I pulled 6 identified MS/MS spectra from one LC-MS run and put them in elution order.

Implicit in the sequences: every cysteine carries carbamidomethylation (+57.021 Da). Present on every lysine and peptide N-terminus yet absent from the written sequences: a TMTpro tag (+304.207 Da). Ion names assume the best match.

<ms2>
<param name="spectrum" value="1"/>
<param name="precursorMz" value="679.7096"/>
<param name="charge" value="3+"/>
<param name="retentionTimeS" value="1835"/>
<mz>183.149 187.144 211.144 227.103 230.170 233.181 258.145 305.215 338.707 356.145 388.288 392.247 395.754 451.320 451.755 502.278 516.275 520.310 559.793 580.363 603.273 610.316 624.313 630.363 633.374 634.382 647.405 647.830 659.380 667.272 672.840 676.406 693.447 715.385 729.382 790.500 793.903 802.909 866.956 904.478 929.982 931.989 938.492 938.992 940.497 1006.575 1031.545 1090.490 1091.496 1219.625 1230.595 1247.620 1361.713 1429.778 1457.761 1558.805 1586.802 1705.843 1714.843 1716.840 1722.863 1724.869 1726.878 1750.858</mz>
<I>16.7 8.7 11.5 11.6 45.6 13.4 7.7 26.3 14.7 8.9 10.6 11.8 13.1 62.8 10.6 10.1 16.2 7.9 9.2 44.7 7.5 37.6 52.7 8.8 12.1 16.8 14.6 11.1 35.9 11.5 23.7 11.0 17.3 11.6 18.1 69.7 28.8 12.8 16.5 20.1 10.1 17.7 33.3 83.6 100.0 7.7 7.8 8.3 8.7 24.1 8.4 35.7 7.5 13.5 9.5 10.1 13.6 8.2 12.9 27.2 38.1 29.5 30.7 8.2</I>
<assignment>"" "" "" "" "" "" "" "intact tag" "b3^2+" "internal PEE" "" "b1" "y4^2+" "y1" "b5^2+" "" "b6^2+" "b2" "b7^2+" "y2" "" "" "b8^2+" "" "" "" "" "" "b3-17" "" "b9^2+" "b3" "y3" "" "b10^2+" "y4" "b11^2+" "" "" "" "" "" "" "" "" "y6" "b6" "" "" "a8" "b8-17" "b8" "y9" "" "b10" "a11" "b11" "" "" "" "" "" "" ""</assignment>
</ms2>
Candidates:
  SQRPEESEPLEK (0.99)
Elemental formula: C75[13C]14H147N19[15N]4O30
Precursor mass error: +1.7 ppm

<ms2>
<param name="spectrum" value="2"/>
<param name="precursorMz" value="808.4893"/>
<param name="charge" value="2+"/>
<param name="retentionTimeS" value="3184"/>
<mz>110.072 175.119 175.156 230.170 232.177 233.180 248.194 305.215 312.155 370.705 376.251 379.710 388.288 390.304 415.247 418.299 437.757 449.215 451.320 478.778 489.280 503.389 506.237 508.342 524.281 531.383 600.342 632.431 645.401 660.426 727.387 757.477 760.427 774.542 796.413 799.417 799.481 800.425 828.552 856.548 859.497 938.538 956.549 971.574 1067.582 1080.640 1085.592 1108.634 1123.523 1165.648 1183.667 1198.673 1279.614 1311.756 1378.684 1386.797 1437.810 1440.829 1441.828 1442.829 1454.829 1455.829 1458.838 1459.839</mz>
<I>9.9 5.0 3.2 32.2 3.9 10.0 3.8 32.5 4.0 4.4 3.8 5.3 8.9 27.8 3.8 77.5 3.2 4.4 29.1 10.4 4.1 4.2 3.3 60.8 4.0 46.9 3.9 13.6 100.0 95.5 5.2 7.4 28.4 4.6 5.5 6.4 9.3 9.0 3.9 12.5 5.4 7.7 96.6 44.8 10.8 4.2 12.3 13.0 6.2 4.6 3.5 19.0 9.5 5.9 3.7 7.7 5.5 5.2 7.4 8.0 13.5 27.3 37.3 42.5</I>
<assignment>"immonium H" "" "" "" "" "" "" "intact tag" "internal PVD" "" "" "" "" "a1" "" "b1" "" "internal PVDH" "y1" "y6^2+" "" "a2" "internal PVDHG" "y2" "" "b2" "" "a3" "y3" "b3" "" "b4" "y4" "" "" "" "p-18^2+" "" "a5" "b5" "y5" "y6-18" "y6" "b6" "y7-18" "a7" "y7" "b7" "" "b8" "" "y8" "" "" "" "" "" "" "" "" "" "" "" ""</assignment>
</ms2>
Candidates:
  LLEPVDHGK (0.99)
Elemental formula: C61[13C]14H124N14[15N]4O20
Precursor mass error: +3.1 ppm

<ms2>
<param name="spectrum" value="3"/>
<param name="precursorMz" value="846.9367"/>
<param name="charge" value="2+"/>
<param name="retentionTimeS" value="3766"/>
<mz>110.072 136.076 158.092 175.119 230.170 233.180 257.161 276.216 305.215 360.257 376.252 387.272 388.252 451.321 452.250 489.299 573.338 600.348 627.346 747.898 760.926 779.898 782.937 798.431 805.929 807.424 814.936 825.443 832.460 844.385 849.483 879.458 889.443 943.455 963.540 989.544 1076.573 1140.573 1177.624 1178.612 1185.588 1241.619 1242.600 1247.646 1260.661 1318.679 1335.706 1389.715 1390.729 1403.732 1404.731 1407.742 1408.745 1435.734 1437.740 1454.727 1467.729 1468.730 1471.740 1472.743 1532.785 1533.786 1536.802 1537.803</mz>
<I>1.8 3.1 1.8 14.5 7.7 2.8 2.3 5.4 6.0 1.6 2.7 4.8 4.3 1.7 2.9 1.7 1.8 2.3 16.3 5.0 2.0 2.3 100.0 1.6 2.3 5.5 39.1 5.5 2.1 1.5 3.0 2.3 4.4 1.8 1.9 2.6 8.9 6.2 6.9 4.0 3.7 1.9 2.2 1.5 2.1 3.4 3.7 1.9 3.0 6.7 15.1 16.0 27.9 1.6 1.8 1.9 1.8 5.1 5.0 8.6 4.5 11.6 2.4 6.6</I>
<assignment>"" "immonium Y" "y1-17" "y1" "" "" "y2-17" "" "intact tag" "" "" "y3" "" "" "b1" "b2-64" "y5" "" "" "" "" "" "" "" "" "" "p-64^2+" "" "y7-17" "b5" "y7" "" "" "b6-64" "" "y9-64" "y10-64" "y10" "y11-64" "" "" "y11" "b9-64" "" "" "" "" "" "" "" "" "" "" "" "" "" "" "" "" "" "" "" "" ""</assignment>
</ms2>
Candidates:
  M(ox)TSGM(ox)YLGEIVR (0.90)
Elemental formula: C66[13C]7H122N16[15N]2O23S2
Precursor mass error: +2.4 ppm

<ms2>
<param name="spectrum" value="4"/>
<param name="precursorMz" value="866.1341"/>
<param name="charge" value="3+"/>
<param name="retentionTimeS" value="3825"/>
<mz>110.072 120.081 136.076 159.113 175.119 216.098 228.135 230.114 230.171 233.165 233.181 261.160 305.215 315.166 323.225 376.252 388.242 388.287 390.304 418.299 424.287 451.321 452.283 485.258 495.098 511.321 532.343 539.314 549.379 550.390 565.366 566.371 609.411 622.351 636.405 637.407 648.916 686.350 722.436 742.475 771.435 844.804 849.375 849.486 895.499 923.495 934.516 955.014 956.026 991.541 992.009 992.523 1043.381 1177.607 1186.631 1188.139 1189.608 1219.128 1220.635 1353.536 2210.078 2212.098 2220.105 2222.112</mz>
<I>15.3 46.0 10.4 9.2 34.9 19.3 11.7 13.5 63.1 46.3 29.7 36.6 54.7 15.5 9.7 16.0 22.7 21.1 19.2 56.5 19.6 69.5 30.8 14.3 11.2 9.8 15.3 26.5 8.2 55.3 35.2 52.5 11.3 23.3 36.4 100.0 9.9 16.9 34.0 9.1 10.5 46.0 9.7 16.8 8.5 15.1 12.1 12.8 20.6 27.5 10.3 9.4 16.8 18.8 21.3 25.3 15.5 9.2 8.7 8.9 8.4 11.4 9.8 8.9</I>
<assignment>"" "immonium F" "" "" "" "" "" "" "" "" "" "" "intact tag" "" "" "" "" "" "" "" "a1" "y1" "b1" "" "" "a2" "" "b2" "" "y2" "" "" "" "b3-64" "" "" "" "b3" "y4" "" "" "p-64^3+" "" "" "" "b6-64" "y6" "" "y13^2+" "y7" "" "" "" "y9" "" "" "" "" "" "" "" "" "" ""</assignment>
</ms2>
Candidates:
  FSM(ox)PGFKGEGPDGDVK (0.90)
Elemental formula: C98[13C]21H185N21[15N]6O34S
Precursor mass error: -0.8 ppm

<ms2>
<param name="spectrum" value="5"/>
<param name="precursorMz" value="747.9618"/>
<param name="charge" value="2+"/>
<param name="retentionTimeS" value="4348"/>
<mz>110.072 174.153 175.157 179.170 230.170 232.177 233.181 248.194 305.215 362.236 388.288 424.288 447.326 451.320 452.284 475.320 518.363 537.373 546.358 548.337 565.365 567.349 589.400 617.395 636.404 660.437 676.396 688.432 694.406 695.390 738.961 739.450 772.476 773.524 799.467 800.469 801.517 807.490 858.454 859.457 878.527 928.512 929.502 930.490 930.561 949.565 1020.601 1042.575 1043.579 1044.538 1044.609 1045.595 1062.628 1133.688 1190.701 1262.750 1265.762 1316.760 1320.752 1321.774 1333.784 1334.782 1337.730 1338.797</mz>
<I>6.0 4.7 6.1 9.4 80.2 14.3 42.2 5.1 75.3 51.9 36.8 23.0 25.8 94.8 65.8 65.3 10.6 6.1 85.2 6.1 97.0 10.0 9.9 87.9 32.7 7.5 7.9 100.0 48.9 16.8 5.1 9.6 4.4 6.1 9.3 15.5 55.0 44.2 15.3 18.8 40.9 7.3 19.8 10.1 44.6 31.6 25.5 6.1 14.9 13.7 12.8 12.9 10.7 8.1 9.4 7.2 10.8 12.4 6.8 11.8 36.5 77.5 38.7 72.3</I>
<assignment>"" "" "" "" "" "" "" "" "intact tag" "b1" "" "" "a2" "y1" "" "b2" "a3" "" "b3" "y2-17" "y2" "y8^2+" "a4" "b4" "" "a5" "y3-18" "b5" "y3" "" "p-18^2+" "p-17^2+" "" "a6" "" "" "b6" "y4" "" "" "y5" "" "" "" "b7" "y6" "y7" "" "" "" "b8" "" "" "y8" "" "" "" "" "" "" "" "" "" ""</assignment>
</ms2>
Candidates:
  GLAAALENK (0.99)
Elemental formula: C54[13C]14H117N13[15N]4O19
Precursor mass error: +1.9 ppm

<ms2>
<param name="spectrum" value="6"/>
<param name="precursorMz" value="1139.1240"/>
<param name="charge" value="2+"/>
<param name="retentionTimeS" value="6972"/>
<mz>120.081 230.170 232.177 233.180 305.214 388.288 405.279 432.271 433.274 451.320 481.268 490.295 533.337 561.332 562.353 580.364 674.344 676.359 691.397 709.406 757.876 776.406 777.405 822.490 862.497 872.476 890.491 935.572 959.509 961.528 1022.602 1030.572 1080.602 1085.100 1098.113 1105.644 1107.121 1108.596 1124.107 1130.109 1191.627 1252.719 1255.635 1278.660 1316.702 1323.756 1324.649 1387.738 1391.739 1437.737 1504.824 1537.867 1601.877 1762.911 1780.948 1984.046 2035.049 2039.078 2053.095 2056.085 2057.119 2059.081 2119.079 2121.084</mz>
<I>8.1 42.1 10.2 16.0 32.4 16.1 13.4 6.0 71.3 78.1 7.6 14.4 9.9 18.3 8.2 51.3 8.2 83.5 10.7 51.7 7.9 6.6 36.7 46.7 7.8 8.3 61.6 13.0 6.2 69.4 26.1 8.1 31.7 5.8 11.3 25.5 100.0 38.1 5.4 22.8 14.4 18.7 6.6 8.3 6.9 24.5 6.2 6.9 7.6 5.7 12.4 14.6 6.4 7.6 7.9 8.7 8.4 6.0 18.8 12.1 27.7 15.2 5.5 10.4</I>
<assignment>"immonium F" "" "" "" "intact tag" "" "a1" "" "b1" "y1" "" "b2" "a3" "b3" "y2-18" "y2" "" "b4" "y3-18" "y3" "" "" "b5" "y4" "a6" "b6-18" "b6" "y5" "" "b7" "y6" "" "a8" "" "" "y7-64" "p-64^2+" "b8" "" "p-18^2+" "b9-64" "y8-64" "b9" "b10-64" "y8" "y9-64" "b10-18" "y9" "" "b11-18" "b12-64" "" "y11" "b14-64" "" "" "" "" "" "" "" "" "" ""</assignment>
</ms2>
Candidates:
  QGADTLAFM(ox)SLLEEK (0.99)
Elemental formula: C88[13C]14H167N19[15N]4O32S
Precursor mass error: +5.1 ppm

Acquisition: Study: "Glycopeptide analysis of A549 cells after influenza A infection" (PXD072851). Conditions of this sample: organism: Homo sapiens; influenza A virus; strain: A549; material: cells; fraction: F14. The digest was prepared with trypsin. Fragmentation: HCD.